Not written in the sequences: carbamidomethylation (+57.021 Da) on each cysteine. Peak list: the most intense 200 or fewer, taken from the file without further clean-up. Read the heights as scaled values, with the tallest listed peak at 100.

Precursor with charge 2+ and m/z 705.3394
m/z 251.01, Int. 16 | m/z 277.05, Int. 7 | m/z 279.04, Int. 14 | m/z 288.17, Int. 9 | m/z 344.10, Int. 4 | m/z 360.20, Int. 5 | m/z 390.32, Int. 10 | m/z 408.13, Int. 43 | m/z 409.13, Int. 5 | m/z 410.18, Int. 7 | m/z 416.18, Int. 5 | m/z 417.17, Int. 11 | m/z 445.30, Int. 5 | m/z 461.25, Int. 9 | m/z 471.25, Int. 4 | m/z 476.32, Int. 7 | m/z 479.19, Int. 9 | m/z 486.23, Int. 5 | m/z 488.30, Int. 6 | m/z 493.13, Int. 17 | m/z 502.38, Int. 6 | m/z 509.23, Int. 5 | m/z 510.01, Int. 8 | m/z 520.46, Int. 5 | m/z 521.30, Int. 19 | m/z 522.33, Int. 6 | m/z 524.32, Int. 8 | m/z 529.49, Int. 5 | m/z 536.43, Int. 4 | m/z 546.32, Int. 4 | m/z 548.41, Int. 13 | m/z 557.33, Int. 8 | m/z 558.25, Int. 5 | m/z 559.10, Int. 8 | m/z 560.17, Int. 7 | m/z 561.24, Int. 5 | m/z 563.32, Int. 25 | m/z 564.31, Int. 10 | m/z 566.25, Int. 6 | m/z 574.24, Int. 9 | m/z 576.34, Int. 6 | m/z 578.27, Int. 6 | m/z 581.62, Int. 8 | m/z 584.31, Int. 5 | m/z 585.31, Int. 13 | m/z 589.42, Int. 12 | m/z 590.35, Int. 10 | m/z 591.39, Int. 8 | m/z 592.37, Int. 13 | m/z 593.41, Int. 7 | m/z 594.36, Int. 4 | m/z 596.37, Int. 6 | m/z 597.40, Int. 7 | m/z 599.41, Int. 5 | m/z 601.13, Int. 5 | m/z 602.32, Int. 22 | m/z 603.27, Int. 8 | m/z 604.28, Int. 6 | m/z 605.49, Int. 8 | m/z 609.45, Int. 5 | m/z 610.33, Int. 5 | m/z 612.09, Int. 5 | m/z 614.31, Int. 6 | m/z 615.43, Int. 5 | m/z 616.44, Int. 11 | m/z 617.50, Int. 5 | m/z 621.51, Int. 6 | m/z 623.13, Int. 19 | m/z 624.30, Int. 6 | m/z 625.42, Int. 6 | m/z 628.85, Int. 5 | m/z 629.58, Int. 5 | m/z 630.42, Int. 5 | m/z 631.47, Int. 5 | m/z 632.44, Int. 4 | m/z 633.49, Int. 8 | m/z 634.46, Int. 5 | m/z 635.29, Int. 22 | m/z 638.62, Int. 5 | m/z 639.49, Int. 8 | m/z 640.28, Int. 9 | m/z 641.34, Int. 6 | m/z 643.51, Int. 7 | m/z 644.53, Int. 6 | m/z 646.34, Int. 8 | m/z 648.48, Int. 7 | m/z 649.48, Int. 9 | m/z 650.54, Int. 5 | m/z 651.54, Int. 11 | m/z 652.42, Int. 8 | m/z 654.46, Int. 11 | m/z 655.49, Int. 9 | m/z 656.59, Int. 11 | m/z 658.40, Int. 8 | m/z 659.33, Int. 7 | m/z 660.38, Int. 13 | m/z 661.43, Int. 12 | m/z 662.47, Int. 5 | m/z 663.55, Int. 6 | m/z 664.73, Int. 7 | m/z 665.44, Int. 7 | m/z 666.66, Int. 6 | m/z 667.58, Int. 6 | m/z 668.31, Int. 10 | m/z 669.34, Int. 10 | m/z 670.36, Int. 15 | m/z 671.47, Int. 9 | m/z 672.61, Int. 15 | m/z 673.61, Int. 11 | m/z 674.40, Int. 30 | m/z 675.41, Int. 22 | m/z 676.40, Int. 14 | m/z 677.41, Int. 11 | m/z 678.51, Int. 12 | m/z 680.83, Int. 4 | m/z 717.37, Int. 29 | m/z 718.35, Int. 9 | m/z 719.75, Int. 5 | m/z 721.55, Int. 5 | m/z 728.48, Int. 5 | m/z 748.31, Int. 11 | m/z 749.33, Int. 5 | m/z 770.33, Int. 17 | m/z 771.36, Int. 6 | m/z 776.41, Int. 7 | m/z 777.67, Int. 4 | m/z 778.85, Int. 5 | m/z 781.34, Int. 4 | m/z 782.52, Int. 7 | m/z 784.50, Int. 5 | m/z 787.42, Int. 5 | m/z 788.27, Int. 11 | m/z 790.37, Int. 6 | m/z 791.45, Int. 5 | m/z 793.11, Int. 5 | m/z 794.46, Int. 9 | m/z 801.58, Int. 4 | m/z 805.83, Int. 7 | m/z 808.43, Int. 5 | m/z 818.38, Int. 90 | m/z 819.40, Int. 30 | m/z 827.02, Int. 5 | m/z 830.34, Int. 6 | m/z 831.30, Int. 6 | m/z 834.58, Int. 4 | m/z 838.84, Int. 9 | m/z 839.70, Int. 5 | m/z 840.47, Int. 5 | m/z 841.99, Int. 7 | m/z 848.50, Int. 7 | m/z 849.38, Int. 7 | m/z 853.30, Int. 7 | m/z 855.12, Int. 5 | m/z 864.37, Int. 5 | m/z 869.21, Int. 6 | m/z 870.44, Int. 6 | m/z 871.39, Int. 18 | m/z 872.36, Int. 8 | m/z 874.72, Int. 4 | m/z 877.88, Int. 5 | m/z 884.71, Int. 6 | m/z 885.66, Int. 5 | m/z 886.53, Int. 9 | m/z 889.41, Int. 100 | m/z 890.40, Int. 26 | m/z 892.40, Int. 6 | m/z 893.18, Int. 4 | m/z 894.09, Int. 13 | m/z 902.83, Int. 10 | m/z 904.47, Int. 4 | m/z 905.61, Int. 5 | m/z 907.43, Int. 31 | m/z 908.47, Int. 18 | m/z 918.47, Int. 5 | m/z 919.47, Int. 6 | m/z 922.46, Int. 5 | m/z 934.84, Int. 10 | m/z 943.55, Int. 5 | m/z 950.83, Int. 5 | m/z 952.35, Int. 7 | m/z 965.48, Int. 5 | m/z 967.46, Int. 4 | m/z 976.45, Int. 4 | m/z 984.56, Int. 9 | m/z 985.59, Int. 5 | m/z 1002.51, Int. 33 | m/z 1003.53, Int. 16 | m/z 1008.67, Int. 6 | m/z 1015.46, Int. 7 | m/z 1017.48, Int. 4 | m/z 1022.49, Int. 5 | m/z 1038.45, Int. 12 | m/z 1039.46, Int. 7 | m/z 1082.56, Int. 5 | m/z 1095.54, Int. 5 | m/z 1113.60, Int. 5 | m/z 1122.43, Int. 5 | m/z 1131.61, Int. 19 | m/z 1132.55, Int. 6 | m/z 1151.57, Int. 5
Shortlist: {"MFEIATDNAEIR": "confident"}
PTMs: none
Monoisotopic mass: 1408.6657 Da
Precursor error: -1.0 ppm
Matched intensity: 31%
Bond coverage: 9 of 11
From protein: FAD-binding FR-type domain-containing protein (TCDM_07893, V5ATK8)
Protein's organism: Trypanosoma cruzi
Precursor neutral mass: 1408.664 Da
Stretches of unproven order: M1-F2, I11-R12
Assigned peaks: 251.01: a2+, 279.04: b2+, 288.17: y2+, 408.13: b3+, 409.13: b3+ 13C, 417.17: y3+, 488.30: y4+, 521.30: b4+, 522.33: b4+ 13C, 574.24: b5-H2O+, 584.31: y5-H2O+, 585.31: y5-NH3+, 592.37: b5+, 602.32: y5+, 603.27: y5+ 13C, 717.37: y6+, 718.35: y6+ 13C, 790.37: b7-H2O+, 808.43: b7+, 818.38: y7+, 819.40: y7+ 13C, 871.39: y8-H2O+, 889.41: y8+, 890.40: y8+ 13C, 922.46: b8+, 1002.51: y9+, 1003.53: y9+ 13C, 1122.43: b10+, 1131.61: y10+, 1132.55: y10+ 13C

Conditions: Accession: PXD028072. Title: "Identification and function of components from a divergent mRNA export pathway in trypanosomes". Sample species: Trypanosoma cruzi Dm28c. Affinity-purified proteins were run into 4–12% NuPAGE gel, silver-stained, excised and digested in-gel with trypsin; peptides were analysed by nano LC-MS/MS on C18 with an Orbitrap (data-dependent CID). Experimental condition: strain: Dm28c; genotype: wild type. The enzyme used for digestion was trypsin. The measurements were made on LTQ Orbitrap XL ETD. The fragment scans are low resolution (about ±0.5 m/z).